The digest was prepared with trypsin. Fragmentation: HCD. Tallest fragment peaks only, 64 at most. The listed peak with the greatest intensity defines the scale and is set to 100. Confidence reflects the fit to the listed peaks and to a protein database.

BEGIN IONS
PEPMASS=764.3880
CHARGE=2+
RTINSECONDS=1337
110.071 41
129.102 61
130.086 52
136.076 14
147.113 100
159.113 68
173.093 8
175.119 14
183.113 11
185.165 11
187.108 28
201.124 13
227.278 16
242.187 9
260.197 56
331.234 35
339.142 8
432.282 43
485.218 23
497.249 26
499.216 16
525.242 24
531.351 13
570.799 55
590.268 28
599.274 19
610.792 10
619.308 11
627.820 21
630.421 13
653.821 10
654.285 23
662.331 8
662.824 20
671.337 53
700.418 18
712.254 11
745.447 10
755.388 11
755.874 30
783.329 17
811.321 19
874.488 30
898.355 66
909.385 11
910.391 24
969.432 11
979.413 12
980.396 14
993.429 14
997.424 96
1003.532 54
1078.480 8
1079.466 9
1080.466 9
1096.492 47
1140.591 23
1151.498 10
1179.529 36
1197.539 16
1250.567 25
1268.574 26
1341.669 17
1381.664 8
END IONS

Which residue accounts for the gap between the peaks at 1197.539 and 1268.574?
The gap comes to 71.035. The residue that fits is alanine (A), residue mass 71.037.

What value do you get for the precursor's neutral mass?
It is 1526.761 Da, since (m/z − 1.00728) × 2 gives that value.

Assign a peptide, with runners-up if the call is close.
SVSNHEEDVVTALK
Conf.: very strong, 99%

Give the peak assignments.
110.07 imm. H
129.10 y1-18
130.09 y1-17
147.11 y1
159.11 a2
173.09 internal TA
183.11 internal VT-18
187.11 b2
201.12 internal VT
242.19 y2-18
260.20 y2
331.23 y3
339.14 internal SNH
432.28 y4
497.25 a5
499.22 b9(2+)
525.24 b5
531.35 y5
570.80 y10(2+)
590.27 b11-18(2+)
599.27 b11(2+)
619.31 y11-17(2+)
627.82 y11(2+)
630.42 y6
654.29 b6
662.33 y12-18(2+)
662.82 y12-17(2+)
671.34 y12(2+)
745.45 y7
755.39 prec-18(2+)
755.87 prec-17(2+)
783.33 b7
874.49 y8
898.36 b8
969.43 a9
979.41 b9-18
980.40 b9-17
997.42 b9
1003.53 y9
1078.48 b10-18
1079.47 b10-17
1080.47 b10-17+i
1096.49 b10
1140.59 y10
1179.53 b11-18
1197.54 b11
1250.57 b12-18
1268.57 b12
1341.67 y12
1381.66 b13

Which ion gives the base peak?
That's y1 at m/z 147.113, in other words the last residue (K), charge 1+.